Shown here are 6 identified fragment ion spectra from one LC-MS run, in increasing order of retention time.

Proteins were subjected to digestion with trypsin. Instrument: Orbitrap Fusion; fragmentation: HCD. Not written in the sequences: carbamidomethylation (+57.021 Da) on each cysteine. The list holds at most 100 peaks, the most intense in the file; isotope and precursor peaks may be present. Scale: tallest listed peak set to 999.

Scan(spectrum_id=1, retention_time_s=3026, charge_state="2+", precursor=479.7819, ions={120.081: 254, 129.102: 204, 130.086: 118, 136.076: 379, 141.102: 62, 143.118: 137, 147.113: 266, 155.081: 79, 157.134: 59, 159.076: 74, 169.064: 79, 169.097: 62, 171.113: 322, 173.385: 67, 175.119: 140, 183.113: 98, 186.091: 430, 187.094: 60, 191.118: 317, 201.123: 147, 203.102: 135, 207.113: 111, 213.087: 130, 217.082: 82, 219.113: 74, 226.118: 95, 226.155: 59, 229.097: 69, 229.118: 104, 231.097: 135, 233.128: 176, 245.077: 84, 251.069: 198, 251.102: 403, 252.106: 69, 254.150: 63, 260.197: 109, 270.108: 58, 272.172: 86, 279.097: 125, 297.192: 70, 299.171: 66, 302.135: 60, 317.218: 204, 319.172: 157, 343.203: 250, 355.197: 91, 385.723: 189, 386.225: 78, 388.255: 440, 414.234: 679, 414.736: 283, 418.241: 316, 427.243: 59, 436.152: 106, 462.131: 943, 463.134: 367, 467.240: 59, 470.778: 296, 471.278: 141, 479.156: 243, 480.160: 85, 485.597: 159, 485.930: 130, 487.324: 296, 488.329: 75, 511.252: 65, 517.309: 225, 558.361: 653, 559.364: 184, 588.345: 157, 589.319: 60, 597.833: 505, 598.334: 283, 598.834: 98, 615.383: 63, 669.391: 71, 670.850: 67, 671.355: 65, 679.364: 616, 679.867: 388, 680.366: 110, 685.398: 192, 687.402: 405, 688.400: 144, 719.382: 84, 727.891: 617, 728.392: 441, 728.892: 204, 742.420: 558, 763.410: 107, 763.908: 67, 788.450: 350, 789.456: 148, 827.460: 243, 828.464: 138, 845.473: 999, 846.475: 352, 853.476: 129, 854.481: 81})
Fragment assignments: 147.113: y1, 260.197: y2, 317.218: y3, 388.255: y4, 487.324: y5, 558.361: y6, 687.402: y7, 788.450: y8, 845.473: y9, 171.113: b2, 129.102: y1-H2O, 130.086: y1-NH3, 669.391: y7-H2O, 385.723: y8-H2O²⁺, 827.460: y9-H2O, 414.234: y9-H2O²⁺, 254.150: b3-H2O, 143.118: a2, 470.778: prec-H2O²⁺, 299.171: int(AVAG), 302.135: int(TEA), 386.225: y8-H2O²⁺ M+1, 414.736: y9-H2O²⁺ M+1, 471.278: prec-H2O²⁺ M+1, 488.329: y5 M+1, 559.364: y6 M+1, 688.400: y7 M+1, 789.456: y8 M+1, 828.464: y9-H2O M+1, 846.475: y9 M+1
Possible sequences:
1) LGTEAVAGLK: 99%
Elemental formula: C42H75N11O14 | Mass error: -0.3 ppm | Explained intensity: 38%
Likely also present: AFGPAVVGSR (2+), giving 175.119: y1, 219.113: b2, 319.172: y3, 418.241: y4, 517.309: y5, 588.345: y6, 685.398: y7, 742.420: y8

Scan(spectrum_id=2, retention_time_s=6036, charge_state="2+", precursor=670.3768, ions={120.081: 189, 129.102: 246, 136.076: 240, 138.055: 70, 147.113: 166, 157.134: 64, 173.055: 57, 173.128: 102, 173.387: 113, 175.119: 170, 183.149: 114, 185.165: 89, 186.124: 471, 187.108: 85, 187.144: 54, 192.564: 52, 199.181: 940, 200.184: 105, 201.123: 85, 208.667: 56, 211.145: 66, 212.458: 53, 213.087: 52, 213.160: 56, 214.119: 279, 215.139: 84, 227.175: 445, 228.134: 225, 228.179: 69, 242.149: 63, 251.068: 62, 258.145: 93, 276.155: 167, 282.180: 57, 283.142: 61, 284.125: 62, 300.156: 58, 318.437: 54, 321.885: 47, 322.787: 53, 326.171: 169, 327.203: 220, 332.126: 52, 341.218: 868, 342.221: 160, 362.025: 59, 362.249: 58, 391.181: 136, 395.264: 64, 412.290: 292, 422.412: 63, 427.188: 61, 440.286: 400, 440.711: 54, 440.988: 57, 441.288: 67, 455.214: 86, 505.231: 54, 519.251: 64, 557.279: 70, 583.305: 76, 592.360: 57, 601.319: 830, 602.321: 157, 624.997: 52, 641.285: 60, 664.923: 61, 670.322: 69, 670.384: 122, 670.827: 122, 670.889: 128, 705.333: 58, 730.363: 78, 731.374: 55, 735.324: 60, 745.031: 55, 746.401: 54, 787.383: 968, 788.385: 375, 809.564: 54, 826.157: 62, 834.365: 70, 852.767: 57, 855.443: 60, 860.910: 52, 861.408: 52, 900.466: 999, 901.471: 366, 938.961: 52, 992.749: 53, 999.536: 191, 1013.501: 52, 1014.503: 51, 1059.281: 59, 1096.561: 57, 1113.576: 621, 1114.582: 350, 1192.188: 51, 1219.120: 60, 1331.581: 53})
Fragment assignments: 147.113: y1, 276.155: y2, 391.181: y3, 601.319: y5, 730.363: y6, 787.383: y7, 900.466: y8, 999.536: y9, 1113.576: y10, 227.175: b2, 341.218: b3, 440.286: b4, 129.102: y1-H2O, 258.145: y2-H2O, 583.305: y5-H2O, 1096.561: y10-NH3, 199.181: a2, 412.290: a4, 183.149: int(PI-CO), 185.165: int(VI-CO), 186.124: int(NV-CO), 211.145: int(PI), 213.160: int(VI), 214.119: int(NV), 228.134: int(IN), 284.125: int(GEP), 300.156: int(IGE), 326.171: int(PID), 327.203: int(INV), 455.214: int(EPID), 200.184: a2 M+1, 228.179: b2 M+1, 342.221: b3 M+1, 441.288: b4 M+1, 602.321: y5 M+1, 788.385: y7 M+1, 901.471: y8 M+1, 1114.582: y10 M+1
Possible sequences:
1) IINVIGEPIDEK: 99%
Elemental formula: C60H102N14O20 | Mass error: -0.3 ppm | Explained intensity: 72%

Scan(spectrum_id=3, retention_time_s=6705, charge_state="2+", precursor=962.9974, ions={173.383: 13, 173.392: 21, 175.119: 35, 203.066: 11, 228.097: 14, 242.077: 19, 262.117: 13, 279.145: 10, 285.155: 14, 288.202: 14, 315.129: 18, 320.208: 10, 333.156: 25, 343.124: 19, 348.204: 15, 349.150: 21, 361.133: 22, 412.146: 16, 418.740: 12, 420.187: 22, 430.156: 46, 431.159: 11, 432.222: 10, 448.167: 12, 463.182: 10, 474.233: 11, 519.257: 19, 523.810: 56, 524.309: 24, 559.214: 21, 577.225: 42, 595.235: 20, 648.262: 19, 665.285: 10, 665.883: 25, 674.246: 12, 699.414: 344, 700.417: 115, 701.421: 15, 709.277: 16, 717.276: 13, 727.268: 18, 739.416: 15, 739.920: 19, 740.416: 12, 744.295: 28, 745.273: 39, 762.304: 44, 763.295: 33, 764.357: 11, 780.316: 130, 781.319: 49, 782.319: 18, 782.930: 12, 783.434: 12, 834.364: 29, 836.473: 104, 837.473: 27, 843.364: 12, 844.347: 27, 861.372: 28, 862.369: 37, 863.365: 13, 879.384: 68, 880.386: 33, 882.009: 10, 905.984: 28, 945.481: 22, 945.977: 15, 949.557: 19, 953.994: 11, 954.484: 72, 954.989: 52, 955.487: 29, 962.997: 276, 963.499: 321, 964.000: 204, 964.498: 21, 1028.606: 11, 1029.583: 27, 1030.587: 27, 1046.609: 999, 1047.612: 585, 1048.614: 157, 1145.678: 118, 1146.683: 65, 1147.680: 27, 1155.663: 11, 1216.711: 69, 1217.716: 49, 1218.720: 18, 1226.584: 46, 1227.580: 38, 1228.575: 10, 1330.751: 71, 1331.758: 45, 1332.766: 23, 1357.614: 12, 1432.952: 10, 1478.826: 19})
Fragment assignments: 175.119: y1, 288.202: y2, 699.414: y6, 836.473: y7, 949.557: y8, 1046.609: y9, 523.810: y9²⁺, 1145.678: y10, 1216.711: y11, 1330.751: y12, 665.883: y12²⁺, 739.416: y13²⁺, 782.930: y14²⁺, 203.066: b2, 361.133: b4, 448.167: b5, 595.235: b6, 709.277: b7, 780.316: b8, 879.384: b9, 1226.584: b12, 1028.606: y9-H2O, 1029.583: y9-NH3, 242.077: b3-H2O, 343.124: b4-H2O, 430.156: b5-H2O, 577.225: b6-H2O, 762.304: b8-H2O, 763.295: b8-NH3, 861.372: b9-H2O, 953.994: prec-H2O²⁺, 954.484: prec-NH3²⁺, 962.997: prec²⁺, 262.117: int(FN), 285.155: int(NAV), 333.156: int(FNA), 348.204: int(PLH), 349.150: int(SFN), 420.187: int(SFNA), 432.222: int(FNAV), 431.159: b5-H2O M+1, 524.309: y9²⁺ M+1, 700.417: y6 M+1, 701.421: y6 M+2, 739.920: y13²⁺ M+1, 740.416: y13²⁺ M+2, 781.319: b8 M+1, 782.319: b8 M+2, 783.434: y14²⁺ M+1, 837.473: y7 M+1, 880.386: b9 M+1, 954.989: prec-NH3²⁺ M+1, 955.487: prec-NH3²⁺ M+2, 963.499: prec²⁺ M+1, 964.000: prec²⁺ M+2, 964.498: prec²⁺ M+3, 1030.587: y9-NH3 M+1, 1047.612: y9 M+1, 1048.614: y9 M+2, 1146.683: y10 M+1, 1147.680: y10 M+2, 1217.716: y11 M+1, 1218.720: y11 M+2, 1227.580: b12 M+1, 1228.575: b12 M+2, 1331.758: y12 M+1, 1332.766: y12 M+2
Possible sequences:
1) DSGTSFNAVPLHPNTVLR: 99%
Elemental formula: C84H133N25O27 | Mass error: -0.0 ppm | Explained intensity: 90%

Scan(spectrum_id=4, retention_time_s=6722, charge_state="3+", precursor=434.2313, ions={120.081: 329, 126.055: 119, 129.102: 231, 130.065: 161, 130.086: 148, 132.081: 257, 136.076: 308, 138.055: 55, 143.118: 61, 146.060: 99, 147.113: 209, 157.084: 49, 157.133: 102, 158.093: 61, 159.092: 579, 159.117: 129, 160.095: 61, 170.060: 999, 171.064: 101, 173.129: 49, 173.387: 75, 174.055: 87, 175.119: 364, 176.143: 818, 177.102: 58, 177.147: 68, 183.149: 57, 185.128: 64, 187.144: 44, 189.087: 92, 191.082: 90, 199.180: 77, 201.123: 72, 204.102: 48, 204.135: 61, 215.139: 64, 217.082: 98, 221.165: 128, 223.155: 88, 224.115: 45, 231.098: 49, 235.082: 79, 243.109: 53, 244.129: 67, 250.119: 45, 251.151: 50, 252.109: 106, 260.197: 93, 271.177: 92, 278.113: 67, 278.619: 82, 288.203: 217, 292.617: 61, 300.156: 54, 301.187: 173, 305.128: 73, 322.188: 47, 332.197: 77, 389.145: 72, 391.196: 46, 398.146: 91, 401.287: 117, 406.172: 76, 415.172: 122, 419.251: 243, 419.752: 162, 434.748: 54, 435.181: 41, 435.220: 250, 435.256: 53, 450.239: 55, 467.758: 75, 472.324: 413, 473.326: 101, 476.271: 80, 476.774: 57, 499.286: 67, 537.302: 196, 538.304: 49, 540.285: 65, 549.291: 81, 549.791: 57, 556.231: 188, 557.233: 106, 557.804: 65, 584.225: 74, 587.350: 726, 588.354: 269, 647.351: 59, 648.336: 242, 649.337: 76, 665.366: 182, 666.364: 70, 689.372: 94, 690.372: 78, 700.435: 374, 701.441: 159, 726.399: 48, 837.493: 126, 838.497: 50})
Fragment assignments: 175.119: y1, 288.203: y2, 401.287: y3, 472.324: y4, 587.350: y5, 700.435: y6, 837.493: y7, 419.251: y7²⁺, 476.271: y8²⁺, 557.804: y9²⁺, 158.093: y1-NH3, 271.177: y2-NH3, 467.758: y8-NH3²⁺, 549.291: y9-NH3²⁺, 584.225: b4-NH3, 292.617: b4-NH3²⁺, 300.156: int(IDA), 415.172: int(YNH), 136.076: imm(Y), 159.092: imm(W), 160.095: imm(W) M+1, 419.752: y7²⁺ M+1, 473.326: y4 M+1, 476.774: y8²⁺ M+1, 549.791: y9-NH3²⁺ M+1, 588.354: y5 M+1, 701.441: y6 M+1, 838.497: y7 M+1
Possible sequences:
1) WYNHIDALLR: 99%
Elemental formula: C61H89N17O15 | Mass error: -0.3 ppm | Explained intensity: 38%

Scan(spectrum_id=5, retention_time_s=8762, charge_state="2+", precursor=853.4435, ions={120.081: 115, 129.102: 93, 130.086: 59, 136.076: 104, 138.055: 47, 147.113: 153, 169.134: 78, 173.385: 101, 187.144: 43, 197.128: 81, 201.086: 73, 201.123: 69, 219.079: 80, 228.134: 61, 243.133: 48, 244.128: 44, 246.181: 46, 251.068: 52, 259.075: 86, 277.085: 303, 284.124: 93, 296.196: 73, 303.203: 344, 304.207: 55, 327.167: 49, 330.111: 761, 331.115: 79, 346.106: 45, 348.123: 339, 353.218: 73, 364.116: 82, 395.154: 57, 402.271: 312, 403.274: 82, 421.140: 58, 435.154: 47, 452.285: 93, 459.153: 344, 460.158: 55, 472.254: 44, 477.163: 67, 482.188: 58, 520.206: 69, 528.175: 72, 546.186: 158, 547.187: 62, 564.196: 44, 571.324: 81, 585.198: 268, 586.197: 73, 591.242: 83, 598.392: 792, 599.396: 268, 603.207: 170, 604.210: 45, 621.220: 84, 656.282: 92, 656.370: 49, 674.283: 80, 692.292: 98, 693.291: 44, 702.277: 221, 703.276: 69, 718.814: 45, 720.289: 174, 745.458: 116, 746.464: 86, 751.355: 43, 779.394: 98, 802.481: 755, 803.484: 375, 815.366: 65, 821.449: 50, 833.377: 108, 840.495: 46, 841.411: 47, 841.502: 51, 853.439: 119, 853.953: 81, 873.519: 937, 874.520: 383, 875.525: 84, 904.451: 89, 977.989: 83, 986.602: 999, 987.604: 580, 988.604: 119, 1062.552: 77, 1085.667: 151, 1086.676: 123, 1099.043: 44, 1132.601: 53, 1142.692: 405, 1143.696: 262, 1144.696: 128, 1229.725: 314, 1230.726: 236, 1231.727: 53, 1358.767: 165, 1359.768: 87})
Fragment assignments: 147.113: y1, 246.181: y2, 303.203: y3, 402.271: y4, 598.392: y6, 745.458: y7, 802.481: y8, 873.519: y9, 986.602: y10, 1085.667: y11, 1142.692: y12, 1229.725: y13, 1358.767: y14, 201.086: b2, 348.123: b3, 477.163: b4, 564.196: b5, 621.220: b6, 720.289: b7, 833.377: b8, 129.102: y1-H2O, 130.086: y1-NH3, 284.124: b3-CH4SO, 330.111: b3-H2O, 459.153: b4-H2O, 546.186: b5-H2O, 603.207: b6-H2O, 702.277: b7-H2O, 815.366: b8-H2O, 692.292: a7, 821.449: prec-CH4SO²⁺, 853.439: prec²⁺, 169.134: int(PV-CO), 197.128: int(PV), 219.079: int(AM[+15.9949]), 244.128: int(SGV), 259.075: int(M[+15.9949]E-H2O), 277.085: int(M[+15.9949]E), 296.196: int(PVV), 346.106: int(M[+15.9949]ES-H2O), 353.218: int(PVVG), 364.116: int(M[+15.9949]ES), 421.140: int(M[+15.9949]ESG), 435.154: int(AM[+15.9949]ES), 452.285: int(PVVGV), 120.081: imm(F), 304.207: y3 M+1, 331.115: b3-H2O M+1, 403.274: y4 M+1, 460.158: b4-H2O M+1, 547.187: b5-H2O M+1, 599.396: y6 M+1, 604.210: b6-H2O M+1, 693.291: a7 M+1, 703.276: b7-H2O M+1, 746.464: y7 M+1, 803.484: y8 M+1, 874.520: y9 M+1, 875.525: y9 M+2, 987.604: y10 M+1, 988.604: y10 M+2, 1086.676: y11 M+1, 1143.696: y12 M+1, 1144.696: y12 M+2, 1230.726: y13 M+1, 1231.727: y13 M+2, 1359.768: y14 M+1
Possible sequences:
1) EAM[+15.9949]ESGVLAGFPVVGVK: 99%
Elemental formula: C76H124N18O24S | Mass error: -1.9 ppm | Explained intensity: 85%

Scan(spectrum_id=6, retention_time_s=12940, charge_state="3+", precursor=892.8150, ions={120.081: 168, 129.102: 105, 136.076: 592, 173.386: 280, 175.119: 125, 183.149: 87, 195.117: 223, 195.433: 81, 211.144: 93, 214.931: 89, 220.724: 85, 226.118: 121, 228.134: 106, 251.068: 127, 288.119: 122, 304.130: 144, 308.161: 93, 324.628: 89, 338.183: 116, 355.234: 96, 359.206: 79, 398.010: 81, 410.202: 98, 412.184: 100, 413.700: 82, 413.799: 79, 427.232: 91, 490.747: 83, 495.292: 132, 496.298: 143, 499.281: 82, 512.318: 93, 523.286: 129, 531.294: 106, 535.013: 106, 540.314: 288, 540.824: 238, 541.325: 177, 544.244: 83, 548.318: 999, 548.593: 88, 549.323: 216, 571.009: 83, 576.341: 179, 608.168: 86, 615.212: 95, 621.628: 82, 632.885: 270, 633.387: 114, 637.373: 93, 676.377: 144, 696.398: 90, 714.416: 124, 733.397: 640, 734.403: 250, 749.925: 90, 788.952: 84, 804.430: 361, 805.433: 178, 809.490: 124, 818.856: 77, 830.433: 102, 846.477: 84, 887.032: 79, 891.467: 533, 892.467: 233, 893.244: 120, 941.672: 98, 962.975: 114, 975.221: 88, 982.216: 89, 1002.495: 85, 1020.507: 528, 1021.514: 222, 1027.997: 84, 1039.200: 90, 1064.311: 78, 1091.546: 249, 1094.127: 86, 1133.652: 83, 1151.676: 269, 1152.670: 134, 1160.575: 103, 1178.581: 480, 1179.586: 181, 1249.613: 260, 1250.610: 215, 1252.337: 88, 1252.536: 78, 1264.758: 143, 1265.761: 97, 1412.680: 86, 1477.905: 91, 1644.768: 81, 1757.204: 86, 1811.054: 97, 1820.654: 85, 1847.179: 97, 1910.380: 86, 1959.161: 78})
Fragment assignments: 175.119: y1, 338.183: y2, 548.318: y4, 676.377: y5, 733.397: y6, 804.430: y7, 1020.507: y9, 1091.546: y10, 1178.581: y11, 1249.613: y12, 1412.680: y13, 427.232: b5, 540.314: b6, 809.490: b9, 1151.676: b13, 1264.758: b14, 531.294: y4-NH3, 1002.495: y9-H2O, 1160.575: y11-H2O, 410.202: b5-NH3, 523.286: b6-NH3, 1133.652: b13-H2O, 512.318: a6, 183.149: int(PL-CO), 211.144: int(PL), 226.118: int(QP), 288.119: int(SAE), 355.234: int(AILG), 136.076: imm(Y), 549.323: y4 M+1, 734.403: y6 M+1, 805.433: y7 M+1, 1021.514: y9 M+1, 1152.670: b13 M+1, 1179.586: y11 M+1, 1250.610: y12 M+1, 1265.761: b14 M+1
Possible sequences:
1) LGANAILGVSLAAIYASAESAGQPLYR: 99%
Elemental formula: C120H194N32O37 | Mass error: -1.9 ppm | Explained intensity: 53%